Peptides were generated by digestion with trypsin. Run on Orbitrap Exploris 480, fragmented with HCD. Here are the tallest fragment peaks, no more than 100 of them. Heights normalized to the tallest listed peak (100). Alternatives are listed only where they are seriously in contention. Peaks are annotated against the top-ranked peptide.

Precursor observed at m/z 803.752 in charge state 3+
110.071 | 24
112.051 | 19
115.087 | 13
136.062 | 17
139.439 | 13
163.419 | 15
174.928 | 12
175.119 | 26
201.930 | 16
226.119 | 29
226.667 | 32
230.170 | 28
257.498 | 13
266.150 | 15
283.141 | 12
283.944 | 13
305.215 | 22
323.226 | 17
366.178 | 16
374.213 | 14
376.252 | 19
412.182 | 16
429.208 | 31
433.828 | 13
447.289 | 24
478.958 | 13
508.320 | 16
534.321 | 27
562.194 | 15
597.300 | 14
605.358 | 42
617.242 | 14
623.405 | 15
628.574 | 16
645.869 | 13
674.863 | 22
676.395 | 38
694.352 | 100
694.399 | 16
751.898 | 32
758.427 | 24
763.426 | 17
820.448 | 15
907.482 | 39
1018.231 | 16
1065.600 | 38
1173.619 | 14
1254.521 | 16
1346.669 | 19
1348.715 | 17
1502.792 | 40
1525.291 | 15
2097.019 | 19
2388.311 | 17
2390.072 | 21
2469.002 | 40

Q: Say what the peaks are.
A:
y1 175.119
y8 1065.600
y11 1348.715
y11++ 674.863
y13 1502.792
y13++ 751.898
b1 376.252
b2 447.289
b3 534.321
b4 605.358
b5 676.395
b6 763.426
b7 820.448
b8 907.482
intact tag 305.215

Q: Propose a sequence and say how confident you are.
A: (+304.21)-AASAASGSPGPGEGSAGGEK(+304.21)R (prob. 99%)